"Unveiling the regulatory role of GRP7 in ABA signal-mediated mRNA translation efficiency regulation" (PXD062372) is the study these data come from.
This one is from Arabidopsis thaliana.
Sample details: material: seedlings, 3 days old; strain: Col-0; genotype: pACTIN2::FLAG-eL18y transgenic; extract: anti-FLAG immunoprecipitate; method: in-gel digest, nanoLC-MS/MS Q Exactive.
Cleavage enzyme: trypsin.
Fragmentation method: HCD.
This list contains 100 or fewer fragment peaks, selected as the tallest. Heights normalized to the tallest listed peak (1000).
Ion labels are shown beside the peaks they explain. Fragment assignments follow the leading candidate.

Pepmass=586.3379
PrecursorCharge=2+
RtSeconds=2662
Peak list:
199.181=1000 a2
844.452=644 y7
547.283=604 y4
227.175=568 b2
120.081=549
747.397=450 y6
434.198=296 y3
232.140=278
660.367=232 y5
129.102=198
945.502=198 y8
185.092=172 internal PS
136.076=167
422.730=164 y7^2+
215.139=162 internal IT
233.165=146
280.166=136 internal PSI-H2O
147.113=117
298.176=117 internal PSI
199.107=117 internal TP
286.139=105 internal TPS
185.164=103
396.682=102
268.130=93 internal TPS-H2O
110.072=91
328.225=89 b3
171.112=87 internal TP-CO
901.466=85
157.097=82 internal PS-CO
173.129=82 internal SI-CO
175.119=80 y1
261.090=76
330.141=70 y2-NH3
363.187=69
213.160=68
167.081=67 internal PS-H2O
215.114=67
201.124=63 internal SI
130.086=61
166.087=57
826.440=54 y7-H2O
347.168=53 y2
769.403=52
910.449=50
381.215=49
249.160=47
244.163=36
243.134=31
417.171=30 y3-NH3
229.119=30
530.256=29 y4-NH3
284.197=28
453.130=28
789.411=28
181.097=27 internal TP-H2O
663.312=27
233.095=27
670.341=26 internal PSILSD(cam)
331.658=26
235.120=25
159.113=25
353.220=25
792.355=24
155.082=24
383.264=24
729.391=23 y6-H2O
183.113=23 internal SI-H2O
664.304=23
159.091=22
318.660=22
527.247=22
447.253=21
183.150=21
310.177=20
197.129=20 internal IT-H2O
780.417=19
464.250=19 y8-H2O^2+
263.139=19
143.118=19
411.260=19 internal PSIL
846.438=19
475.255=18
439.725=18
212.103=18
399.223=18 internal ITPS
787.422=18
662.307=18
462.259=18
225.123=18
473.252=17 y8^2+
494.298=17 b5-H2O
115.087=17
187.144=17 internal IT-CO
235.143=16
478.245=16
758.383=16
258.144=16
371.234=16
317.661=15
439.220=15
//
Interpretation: LITPSILSD(cam)R 0.40; other 0.60
Observed mass: 1170.661 Da